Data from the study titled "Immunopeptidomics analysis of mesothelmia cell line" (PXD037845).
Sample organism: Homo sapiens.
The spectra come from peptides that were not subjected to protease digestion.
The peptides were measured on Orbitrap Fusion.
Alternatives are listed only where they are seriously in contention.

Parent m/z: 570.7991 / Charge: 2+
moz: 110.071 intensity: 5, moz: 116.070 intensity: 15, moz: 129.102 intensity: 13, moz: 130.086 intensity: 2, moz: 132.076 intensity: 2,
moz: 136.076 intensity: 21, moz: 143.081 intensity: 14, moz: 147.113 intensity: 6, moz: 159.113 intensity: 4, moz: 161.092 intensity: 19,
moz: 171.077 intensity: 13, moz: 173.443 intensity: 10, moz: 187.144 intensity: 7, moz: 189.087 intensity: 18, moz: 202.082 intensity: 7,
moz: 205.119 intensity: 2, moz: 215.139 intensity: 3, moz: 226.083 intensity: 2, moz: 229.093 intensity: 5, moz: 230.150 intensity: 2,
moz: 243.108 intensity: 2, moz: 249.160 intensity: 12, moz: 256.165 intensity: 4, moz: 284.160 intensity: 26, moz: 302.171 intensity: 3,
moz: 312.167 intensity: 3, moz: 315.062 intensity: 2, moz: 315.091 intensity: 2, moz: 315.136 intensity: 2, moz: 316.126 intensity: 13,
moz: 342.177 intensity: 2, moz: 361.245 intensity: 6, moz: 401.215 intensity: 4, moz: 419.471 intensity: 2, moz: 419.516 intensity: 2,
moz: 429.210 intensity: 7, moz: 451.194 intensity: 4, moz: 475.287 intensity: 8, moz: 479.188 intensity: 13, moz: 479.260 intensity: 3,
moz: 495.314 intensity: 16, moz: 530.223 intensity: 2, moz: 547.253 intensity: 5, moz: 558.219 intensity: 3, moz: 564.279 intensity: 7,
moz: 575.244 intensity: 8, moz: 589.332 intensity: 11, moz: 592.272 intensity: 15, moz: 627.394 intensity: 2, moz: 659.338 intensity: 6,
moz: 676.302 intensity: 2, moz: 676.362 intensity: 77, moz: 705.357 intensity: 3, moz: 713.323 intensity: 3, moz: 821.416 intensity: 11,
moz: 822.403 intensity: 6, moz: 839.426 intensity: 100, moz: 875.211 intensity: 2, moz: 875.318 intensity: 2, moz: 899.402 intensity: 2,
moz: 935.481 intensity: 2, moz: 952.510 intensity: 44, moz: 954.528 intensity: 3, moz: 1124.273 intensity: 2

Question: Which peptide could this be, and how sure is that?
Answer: STLYSNNITK
Confidence in the match: 99%

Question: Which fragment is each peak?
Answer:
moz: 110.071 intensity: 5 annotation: n/a, moz: 116.070 intensity: 15 annotation: n/a, moz: 129.102 intensity: 13 annotation: y1-18, moz: 130.086 intensity: 2 annotation: y1-17, moz: 132.076 intensity: 2 annotation: n/a,
moz: 136.076 intensity: 21 annotation: imm(Y), moz: 143.081 intensity: 14 annotation: n/a, moz: 147.113 intensity: 6 annotation: y1, moz: 159.113 intensity: 4 annotation: n/a, moz: 161.092 intensity: 19 annotation: a2,
moz: 171.077 intensity: 13 annotation: b2-18, moz: 173.443 intensity: 10 annotation: n/a, moz: 187.144 intensity: 7 annotation: int. TL-28, moz: 189.087 intensity: 18 annotation: b2, moz: 202.082 intensity: 7 annotation: int. SN,
moz: 205.119 intensity: 2 annotation: n/a, moz: 215.139 intensity: 3 annotation: int. TL, moz: 226.083 intensity: 2 annotation: n/a, moz: 229.093 intensity: 5 annotation: int. NN, moz: 230.150 intensity: 2 annotation: y2-18,
moz: 243.108 intensity: 2 annotation: n/a, moz: 249.160 intensity: 12 annotation: n/a, moz: 256.165 intensity: 4 annotation: n/a, moz: 284.160 intensity: 26 annotation: b3-18, moz: 302.171 intensity: 3 annotation: b3,
moz: 312.167 intensity: 3 annotation: n/a, moz: 315.062 intensity: 2 annotation: n/a, moz: 315.091 intensity: 2 annotation: n/a, moz: 315.136 intensity: 2 annotation: n/a, moz: 316.126 intensity: 13 annotation: int. SNN,
moz: 342.177 intensity: 2 annotation: int. NNI, moz: 361.245 intensity: 6 annotation: y3, moz: 401.215 intensity: 4 annotation: n/a, moz: 419.471 intensity: 2 annotation: n/a, moz: 419.516 intensity: 2 annotation: n/a,
moz: 429.210 intensity: 7 annotation: int. SNNI, moz: 451.194 intensity: 4 annotation: n/a, moz: 475.287 intensity: 8 annotation: y4, moz: 479.188 intensity: 13 annotation: int. YSNN, moz: 479.260 intensity: 3 annotation: n/a,
moz: 495.314 intensity: 16 annotation: n/a, moz: 530.223 intensity: 2 annotation: n/a, moz: 547.253 intensity: 5 annotation: n/a, moz: 558.219 intensity: 3 annotation: n/a, moz: 564.279 intensity: 7 annotation: n/a,
moz: 575.244 intensity: 8 annotation: n/a, moz: 589.332 intensity: 11 annotation: y5, moz: 592.272 intensity: 15 annotation: n/a, moz: 627.394 intensity: 2 annotation: n/a, moz: 659.338 intensity: 6 annotation: y6-17,
moz: 676.302 intensity: 2 annotation: n/a, moz: 676.362 intensity: 77 annotation: y6, moz: 705.357 intensity: 3 annotation: n/a, moz: 713.323 intensity: 3 annotation: n/a, moz: 821.416 intensity: 11 annotation: y7-18,
moz: 822.403 intensity: 6 annotation: y7-17, moz: 839.426 intensity: 100 annotation: y7, moz: 875.211 intensity: 2 annotation: n/a, moz: 875.318 intensity: 2 annotation: n/a, moz: 899.402 intensity: 2 annotation: n/a,
moz: 935.481 intensity: 2 annotation: y8-17, moz: 952.510 intensity: 44 annotation: y8, moz: 954.528 intensity: 3 annotation: n/a, moz: 1124.273 intensity: 2 annotation: n/a

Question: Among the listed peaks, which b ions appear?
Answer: b2 and b3.

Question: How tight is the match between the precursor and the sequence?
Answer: Compared with the calculated m/z (570.7984), the error amounts to +1.2 ppm.

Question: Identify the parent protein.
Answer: NAD(P) transhydrogenase, mitochondrial (NNT, Q13423), residues 385 to 394.